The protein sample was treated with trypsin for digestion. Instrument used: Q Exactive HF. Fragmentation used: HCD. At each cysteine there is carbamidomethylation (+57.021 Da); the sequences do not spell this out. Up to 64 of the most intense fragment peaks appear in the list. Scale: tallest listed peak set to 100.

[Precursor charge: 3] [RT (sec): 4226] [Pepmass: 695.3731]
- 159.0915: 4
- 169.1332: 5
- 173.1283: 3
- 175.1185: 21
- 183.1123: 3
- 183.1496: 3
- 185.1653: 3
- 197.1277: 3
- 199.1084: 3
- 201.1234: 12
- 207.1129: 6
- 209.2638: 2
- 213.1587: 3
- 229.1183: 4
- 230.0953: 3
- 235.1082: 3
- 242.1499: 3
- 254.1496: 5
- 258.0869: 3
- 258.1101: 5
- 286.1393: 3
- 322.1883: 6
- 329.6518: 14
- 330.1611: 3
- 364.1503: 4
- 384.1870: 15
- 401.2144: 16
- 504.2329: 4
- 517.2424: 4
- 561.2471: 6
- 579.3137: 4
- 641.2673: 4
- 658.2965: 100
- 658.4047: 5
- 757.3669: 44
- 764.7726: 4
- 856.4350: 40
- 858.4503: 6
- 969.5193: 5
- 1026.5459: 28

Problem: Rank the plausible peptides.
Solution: SSTLDIGALSLGLVVPCPER
Conf.: 99%
Alternatives: n/a

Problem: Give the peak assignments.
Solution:
169.1332,internal-VP-CO
173.1283,internal-LS-CO
175.1185,y1
183.1123,internal-LS-H2O
185.1653,internal-LV-CO
197.1277,internal-VP
201.1234,internal-LS
213.1587,internal-LV
229.1183,internal-LD
242.1499,internal-IGA
258.1101,b3-H2O
286.1393,internal-DIG
329.6518,y5++
384.1870,y3-NH3
401.2144,y3
504.2329,b5
561.2471,y4
641.2673,y5-NH3
658.2965,y5
757.3669,y6
856.4350,y7
858.4503,b9
969.5193,y8
1026.5459,y9

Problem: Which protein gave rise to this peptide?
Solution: Rab11 family-interacting protein 1 (RAB11FIP1, Q6WKZ4), residues 991 to 1010.